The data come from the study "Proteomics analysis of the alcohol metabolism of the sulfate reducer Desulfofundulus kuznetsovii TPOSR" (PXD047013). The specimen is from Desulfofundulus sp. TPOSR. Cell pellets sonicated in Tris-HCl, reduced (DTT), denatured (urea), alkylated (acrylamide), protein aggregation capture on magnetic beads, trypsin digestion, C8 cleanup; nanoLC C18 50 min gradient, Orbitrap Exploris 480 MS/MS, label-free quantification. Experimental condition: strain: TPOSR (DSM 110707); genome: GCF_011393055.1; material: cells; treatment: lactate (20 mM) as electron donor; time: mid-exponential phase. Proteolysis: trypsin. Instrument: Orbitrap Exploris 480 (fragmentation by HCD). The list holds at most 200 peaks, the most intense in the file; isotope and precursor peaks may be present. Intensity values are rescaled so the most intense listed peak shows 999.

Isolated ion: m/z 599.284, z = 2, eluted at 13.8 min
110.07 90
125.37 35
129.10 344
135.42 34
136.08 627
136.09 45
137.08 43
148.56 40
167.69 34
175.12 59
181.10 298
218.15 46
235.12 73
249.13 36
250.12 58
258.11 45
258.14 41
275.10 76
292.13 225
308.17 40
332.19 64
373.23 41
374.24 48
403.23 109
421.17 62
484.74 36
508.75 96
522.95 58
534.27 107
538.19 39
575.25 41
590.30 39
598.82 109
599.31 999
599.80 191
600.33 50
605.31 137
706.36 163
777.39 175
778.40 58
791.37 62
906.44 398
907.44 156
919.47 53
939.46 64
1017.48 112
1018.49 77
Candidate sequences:
1) YQEATAMANAK (almost certain)
Elemental formula: C50H80N14O18S; Theoretical neutral mass: 1196.5496 Da; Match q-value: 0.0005; Precursor neutral mass: 1196.553 Da; Peptide ends: one end was not made by the enzyme
Ions assigned: y2 = 218.15, y3 = 332.19, y4 = 403.23, y5 = 534.27, y6 = 605.31, y7 = 706.36, y8 = 777.39, y9 = 906.44, b2 = 292.13, b3 = 421.17, y1-H2O = 129.10, y10-NH3 = 1017.48, y10-H2O²⁺ = 508.75, b2-NH3 = 275.10, b5-H2O = 575.25, QE internal = 258.11, Imm-Y = 136.08, Imm-Y M+1 = 137.08, y8 M+1 = 778.40, y9 M+1 = 907.44